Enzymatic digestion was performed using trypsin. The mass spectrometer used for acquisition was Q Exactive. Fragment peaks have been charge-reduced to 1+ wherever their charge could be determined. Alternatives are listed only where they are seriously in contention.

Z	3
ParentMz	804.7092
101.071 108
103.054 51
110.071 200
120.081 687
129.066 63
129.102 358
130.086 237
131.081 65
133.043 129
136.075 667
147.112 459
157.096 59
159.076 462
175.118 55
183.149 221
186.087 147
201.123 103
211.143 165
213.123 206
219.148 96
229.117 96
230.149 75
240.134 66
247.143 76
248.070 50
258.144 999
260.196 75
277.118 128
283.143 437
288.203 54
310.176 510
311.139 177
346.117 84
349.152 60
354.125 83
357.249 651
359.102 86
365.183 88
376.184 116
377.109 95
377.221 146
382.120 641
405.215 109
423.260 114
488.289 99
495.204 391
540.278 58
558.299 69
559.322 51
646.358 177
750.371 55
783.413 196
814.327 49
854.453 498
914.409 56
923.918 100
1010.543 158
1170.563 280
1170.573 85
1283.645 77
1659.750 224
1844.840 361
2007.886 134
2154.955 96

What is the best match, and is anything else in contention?
TGVFYGQC[+57.0215]SELC[+57.0215]GVAHSAMPIK [99%]

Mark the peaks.
258.14 b3; 120.08 F immonium; 136.08 Y immonium; 357.25 y3; 854.45 y8; 159.08 b2; 147.11 y1; 283.14 int FY-CO; 1844.84 y17; 129.10 y1-H2O; 130.09 y1-NH3; 1659.75 y15; 183.15 int PI-CO; 110.07 H immonium; 783.41 y7; 311.14 int FY; 646.36 y6; 211.14 int PI; 1010.54 y10; 186.09 int GQ; 2007.89 y18; 133.04 C(cam) immonium; 405.22 b4; 101.07 Q immonium; 488.29 y4; 2154.96 y19; 219.15 int VF-CO; 377.11 int C[+57.0215]SE; 359.10 int C[+57.0215]SE-H2O; 1170.57 y11; 346.12 int GQC[+57.0215]; 1283.65 y12; 247.14 int VF; 230.15 a3; 260.20 y2; 240.13 b3-H2O; 131.08 a2; 349.15 int YGQ; 157.10 int GV; 914.41 y17-NH3(2+); 750.37 y14(2+); 559.32 y5; 248.07 int C[+57.0215]S

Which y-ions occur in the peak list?
y1, y2, y3, y4, y5, y6, y7, y8, y10, y11, y12, y14, y15, y17, y18 and y19.

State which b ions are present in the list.
b2, b3 and b4.

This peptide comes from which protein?
Cytochrome c oxidase polypeptide II (DASC09_054680, A0AAV5QWC0, Saccharomycopsis crataegensis), residues 55 to 76.